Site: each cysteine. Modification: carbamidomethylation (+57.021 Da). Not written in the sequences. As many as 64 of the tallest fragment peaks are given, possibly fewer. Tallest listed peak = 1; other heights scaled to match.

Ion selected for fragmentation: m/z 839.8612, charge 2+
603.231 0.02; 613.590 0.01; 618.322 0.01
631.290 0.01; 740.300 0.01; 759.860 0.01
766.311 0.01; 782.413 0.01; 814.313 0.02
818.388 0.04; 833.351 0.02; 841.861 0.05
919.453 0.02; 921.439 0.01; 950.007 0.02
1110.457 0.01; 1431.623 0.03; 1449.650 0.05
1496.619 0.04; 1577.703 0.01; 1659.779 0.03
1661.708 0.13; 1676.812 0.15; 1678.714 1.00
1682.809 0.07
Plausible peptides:
1. NDSAENETAEGEEKR 90%
Elemental formula: C64H103N21O32
Intensity explained: 64%
From protein: Caldesmon 1 (Cald1, E9QA15)
Precursor neutral mass: 1677.708 Da
Residues whose order the peaks leave open: N1-D2, S3-E7, A9-E10, G11-R15
Fragment annotation: 618.322 [y(5)], 818.388 [y(7)], 919.453 [y(8)], 1449.650 [y(13)], 1431.623 [y(13)-H2O], 1678.714 [prec]

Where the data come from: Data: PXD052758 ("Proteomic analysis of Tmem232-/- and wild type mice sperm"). The sample is from Mus musculus. The sample: material: sperm from caudal epididymis; time: 8 weeks old; multiplexed genotypes: Tmem232 knockout and wild type. Proteins were proteolysed with trypsin. Note that the instrument was timsTOF Pro. Charge deconvolution was applied to those fragments whose charge was readable.